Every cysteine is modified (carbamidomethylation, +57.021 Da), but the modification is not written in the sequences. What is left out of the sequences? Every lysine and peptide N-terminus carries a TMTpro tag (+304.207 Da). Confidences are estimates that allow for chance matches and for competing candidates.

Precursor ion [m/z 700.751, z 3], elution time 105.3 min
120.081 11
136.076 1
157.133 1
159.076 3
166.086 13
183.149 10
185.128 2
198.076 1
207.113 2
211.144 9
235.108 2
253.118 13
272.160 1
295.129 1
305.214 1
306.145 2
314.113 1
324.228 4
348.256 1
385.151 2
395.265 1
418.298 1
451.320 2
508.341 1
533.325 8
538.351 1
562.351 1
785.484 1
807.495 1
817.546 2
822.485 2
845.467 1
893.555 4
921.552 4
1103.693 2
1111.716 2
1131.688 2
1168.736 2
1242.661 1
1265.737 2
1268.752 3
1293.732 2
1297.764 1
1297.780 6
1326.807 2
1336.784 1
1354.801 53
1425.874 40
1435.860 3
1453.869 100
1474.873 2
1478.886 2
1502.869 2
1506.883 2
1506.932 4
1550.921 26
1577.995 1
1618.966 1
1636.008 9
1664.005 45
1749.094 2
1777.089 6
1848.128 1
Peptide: IDLRPVLGEGVPILASF [99%]
Modified residues: only the fixed ones
Elemental formula: C92[13C]7H163N21[15N]2O26
Explained intensity: 86%
Bonds covered: 12 of 16
Taxon: Rattus norvegicus
Residues whose order the peaks leave open: L3-L7
Peaks accounted for:
166.086: y1
253.118: y2
418.298: b1
533.325: b2
1111.716: b7
1168.736: b8
1297.780: b9
1354.801: b10
1453.869: b11
1550.921: b12
1664.005: b13
1777.089: b14
1848.128: b15
235.108: y2-H2O
306.145: y3-H2O
785.484: b4-NH3
1336.784: b10-H2O
1435.860: b11-H2O
1326.807: a10
1425.874: a11
1636.008: a13
1749.094: a14
157.133: LA-CO internal
159.076: AS internal
183.149: PI-CO internal
185.128: LA internal
211.144: PI internal
272.160: LAS internal
324.228: PIL internal
395.265: PILA internal
120.081: imm. F
305.214: intact tag

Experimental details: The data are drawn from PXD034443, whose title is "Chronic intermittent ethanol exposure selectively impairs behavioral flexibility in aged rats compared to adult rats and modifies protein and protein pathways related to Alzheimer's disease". The sample was sourced from Rattus norvegicus. The sample: material: hippocampus; time: aged (70 weeks old at start); tmt mix: ethanol gavage and water gavage rats; fraction: 18. The digestion used trypsin. Measured on Q Exactive HF.